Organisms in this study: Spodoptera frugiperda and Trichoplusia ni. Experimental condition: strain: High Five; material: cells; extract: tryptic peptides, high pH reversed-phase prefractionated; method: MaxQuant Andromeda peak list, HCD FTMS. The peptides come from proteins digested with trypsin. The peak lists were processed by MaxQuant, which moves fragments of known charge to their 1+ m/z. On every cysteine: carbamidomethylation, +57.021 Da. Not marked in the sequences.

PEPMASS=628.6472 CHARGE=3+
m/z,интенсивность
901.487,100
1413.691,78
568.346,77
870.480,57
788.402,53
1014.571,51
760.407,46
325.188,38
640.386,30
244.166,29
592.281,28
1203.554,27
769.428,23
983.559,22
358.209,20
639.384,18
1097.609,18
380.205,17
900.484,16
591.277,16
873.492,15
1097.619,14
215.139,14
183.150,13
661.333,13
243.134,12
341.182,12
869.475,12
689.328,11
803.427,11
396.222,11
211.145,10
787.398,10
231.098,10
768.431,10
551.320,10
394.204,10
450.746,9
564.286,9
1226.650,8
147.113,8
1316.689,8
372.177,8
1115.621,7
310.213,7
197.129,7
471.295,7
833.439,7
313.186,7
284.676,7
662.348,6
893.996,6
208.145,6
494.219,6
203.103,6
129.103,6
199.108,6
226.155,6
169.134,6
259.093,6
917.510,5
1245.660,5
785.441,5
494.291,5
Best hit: IEEVPLSDAFKETYDK
Conf.: probable, 90%
Mods: none
Formula: C85H130N18O30
Matched intensity: 13%
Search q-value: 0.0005
Order not fixed by the main ion series: I1-E2, P5-L6, S7-D15
Fragment assignments: 129.103 -> y1-H2O | 147.113 -> y1 | 215.139 -> a2 | 243.134 -> b2 | 372.177 -> b3 | 1203.554 -> y10 | 1413.691 -> y12